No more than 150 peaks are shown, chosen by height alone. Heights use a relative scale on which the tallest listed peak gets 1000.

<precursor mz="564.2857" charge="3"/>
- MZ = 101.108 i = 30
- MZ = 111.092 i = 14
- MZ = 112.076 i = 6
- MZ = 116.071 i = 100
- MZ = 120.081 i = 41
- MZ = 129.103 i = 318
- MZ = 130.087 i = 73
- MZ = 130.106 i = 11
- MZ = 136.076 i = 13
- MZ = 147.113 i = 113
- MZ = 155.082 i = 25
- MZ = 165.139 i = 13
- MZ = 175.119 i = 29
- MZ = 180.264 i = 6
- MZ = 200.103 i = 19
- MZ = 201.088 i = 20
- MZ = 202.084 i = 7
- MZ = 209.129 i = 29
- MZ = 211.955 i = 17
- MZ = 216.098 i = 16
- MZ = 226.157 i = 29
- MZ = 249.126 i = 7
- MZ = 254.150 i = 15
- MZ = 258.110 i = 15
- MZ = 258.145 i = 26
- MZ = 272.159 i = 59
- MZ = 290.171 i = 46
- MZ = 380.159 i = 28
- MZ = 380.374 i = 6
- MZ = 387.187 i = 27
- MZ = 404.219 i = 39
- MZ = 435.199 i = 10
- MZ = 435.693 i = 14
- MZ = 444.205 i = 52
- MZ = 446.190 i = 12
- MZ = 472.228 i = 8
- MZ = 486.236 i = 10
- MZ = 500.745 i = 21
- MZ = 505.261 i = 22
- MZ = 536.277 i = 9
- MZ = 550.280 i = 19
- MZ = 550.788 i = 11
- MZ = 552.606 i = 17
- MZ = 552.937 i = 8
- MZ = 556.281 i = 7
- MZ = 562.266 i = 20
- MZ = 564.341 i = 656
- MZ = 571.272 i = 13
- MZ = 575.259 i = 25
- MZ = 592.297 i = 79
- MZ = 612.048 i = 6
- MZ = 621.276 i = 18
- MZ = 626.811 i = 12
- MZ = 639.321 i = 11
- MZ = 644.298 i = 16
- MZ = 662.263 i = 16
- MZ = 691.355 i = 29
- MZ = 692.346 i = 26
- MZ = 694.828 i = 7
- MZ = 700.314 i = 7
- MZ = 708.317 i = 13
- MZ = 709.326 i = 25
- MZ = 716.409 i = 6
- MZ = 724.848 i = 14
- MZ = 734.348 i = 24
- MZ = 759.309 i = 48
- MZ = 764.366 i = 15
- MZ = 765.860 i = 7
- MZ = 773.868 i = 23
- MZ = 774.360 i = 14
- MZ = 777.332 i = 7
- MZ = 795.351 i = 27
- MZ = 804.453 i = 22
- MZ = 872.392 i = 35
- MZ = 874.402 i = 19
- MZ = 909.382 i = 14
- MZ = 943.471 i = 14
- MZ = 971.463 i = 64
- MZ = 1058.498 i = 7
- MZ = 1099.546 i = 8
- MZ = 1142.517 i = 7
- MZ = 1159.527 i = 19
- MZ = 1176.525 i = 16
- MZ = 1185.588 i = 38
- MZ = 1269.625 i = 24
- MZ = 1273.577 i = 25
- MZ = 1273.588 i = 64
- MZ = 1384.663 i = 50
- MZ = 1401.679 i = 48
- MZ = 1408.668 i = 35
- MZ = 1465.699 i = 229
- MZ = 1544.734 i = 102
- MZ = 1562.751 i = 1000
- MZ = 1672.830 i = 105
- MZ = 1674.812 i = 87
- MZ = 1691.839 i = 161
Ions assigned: 147.113 (y1) | 290.171 (y2) | 404.219 (y3) | 505.261 (y4) | 592.297 (y5) | 691.355 (y6) | 804.453 (y7) | 639.321 (y11^2) | 1408.668 (y12) | 1465.699 (y13) | 1562.751 (y14) | 226.157 (b2) | 444.205 (b8^2) | 500.745 (b9^2) | 1099.546 (b10) | 550.280 (b10^2) | 1401.679 (b13) | 1544.734 (b14) | 129.103 (y1-H2O) | 130.087 (y1-NH3) | 272.159 (y2-H2O) | 387.187 (y3-NH3) | 575.259 (y5-NH3) | 724.848 (y13-NH3^2) | 209.129 (b2-NH3) | 435.199 (b8-H2O^2) | 435.693 (b8-NH3^2) | 1269.625 (b12-H2O) | 1384.663 (b13-NH3) | 692.346 (b13-H2O^2) | 764.366 (b14-NH3^2) | 101.108 (a1) | 155.082 (internal PG) | 216.098 (internal TN) | 258.110 (internal NE[+14.0157]) | 446.190 (internal STNE[+14.0157]) | 130.106 (y1-H2O iso1)
Candidates, best first:
- KPGMSRDDLVSTNE[+14.0157]K [90%]
Calculated mass: 1689.8356 Da
Mass error: -0.2 ppm
Protein match: Malate dehydrogenase (mdh, P49814)
Position in protein: 88-102
Species: Bacillus subtilis
Residues whose order the peaks leave open: S5-D8

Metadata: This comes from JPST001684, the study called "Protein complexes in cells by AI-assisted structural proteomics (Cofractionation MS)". The origin of the sample is Bacillus subtilis subsp. subtilis str. 168. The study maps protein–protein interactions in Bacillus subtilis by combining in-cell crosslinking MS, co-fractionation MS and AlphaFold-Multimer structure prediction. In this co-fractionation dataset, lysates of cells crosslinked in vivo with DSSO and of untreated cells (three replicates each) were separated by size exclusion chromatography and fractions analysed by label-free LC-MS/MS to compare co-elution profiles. Recorded for this sample: strain: 168. Proteolysis: trypsin. Run on Q Exactive.